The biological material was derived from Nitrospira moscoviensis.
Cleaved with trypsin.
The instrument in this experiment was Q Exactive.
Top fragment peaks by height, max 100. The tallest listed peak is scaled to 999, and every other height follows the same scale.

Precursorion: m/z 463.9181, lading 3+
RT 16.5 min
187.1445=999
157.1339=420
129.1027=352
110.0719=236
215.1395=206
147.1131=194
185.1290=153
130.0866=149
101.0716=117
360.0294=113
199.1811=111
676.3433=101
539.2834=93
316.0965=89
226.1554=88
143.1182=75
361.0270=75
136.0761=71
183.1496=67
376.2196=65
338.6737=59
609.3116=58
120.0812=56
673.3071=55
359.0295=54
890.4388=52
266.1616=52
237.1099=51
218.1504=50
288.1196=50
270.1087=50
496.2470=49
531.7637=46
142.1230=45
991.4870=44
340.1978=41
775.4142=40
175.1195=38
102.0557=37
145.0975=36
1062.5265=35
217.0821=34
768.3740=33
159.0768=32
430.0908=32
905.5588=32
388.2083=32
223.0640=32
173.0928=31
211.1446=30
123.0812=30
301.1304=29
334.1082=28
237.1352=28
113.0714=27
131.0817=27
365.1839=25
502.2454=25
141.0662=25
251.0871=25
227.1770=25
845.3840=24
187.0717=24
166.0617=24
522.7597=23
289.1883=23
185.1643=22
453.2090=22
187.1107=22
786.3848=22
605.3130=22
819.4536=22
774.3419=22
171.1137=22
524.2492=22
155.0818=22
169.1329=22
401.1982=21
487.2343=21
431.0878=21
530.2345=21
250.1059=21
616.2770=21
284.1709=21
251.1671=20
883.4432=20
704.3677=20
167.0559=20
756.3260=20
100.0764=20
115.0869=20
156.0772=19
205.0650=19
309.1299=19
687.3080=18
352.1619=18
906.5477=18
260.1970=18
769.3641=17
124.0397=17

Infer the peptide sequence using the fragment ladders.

The neutral mass of the precursor (m/z 463.9181, 3+) is 1388.732 Da.

y series (read from the C-terminus; start 19.018, water plus a proton):
y1 147.1131: +128.0953 = K
y2 218.1504: +71.0373 = A
y3 289.1883: +71.0379 = A
y4 376.2196: +87.0313 = S
y5 539.2834: +163.0638 = Y
y6 676.3433: +137.0599 = H
y7 775.4142: +99.0709 = V
y8 890.4388: +115.0246 = D
y9 991.4870: +101.0482 = T
y10 1062.5265: +71.0395 = A
From the last y ion up to MH+: 327.21 = a gap, left open

From these steps alone: [gap 327.21]ATDVHYSAAK.

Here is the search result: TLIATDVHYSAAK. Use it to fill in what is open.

Gap 327.21 -> TLI (327.216)
The peptide's calculated mass is 1388.730 Da.

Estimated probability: 99%
Fragment annotation:
* 187.1445 = a2
* 129.1027 = y1-H2O
* 110.0719 = immonium H
* 215.1395 = b2
* 147.1131 = y1
* 130.0866 = y1-NH3
* 199.1811 = internal LI-CO
* 676.3433 = y6
* 539.2834 = y5
* 136.0761 = immonium Y
* 376.2196 = y4
* 338.6737 = y6(2+)
* 890.4388 = y8
* 218.1504 = y2
* 288.1196 = internal ATD
* 270.1087 = internal ATD-H2O
* 496.2470 = y9(2+)
* 531.7637 = y10(2+)
* 991.4870 = y9
* 775.4142 = y7
* 145.0975 = y3(2+)
* 1062.5265 = y10
* 217.0821 = internal TD
* 159.0768 = internal SA
* 388.2083 = y7(2+)
* 173.0928 = internal AT
* 301.1304 = internal HY
* 237.1352 = internal VH
* 131.0817 = internal SA-CO
* 141.0662 = internal SA-H2O
* 227.1770 = internal LI
* 522.7597 = y10-H2O(2+)
* 289.1883 = y3
* 453.2090 = internal TDVH
* 155.0818 = internal AT-H2O
* 487.2343 = internal VHYS
* 352.1619 = internal DVH
Likely interfering peptide: AIEGM[Oxidation]LPKNPLGNHM[Oxidation]AK, 4+, precursor 463.99. Ions: b2 185.1290, y3 365.1839, y4 502.2454, y6 673.3071, y8 883.4432